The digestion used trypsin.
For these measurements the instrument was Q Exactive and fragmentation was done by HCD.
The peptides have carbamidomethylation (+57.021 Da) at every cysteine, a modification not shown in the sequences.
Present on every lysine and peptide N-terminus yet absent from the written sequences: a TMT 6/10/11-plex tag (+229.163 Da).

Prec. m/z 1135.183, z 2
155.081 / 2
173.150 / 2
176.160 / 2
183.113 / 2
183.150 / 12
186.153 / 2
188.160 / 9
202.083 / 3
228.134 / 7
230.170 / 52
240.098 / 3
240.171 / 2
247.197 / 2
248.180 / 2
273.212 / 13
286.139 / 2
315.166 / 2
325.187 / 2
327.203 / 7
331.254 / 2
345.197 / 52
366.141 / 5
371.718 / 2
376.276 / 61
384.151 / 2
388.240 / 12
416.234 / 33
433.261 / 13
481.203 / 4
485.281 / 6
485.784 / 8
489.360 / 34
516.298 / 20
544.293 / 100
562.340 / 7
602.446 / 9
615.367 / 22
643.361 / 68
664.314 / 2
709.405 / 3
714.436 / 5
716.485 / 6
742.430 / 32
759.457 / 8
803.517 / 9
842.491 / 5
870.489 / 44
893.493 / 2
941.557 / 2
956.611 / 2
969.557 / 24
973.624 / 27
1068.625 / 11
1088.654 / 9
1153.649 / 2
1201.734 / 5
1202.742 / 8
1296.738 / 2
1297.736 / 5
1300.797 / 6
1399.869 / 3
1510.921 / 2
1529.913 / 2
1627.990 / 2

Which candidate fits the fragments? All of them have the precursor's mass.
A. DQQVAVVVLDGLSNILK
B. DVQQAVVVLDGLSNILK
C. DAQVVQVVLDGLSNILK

C; DAQVVQVVLDGLSNILK.

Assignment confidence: 99%
Assigned peaks: {"202.083": "internal SN", "228.134": "internal QV", "230.170": "intact tag", "286.139": "internal LDG", "315.166": "internal LSN", "327.203": "internal QVV", "345.197": "b1", "376.276": "y1", "388.240": "a2", "416.234": "b2", "489.360": "y2", "516.298": "a3", "544.293": "b3", "602.446": "y3", "615.367": "a4", "643.361": "b4", "714.436": "a5", "716.485": "y4", "742.430": "b5", "803.517": "y5", "842.491": "a6", "870.489": "b6", "941.557": "a7", "969.557": "b7", "973.624": "y7", "1068.625": "b8", "1088.654": "y8", "1201.734": "y9", "1296.738": "b10", "1300.797": "y10", "1399.869": "y11"}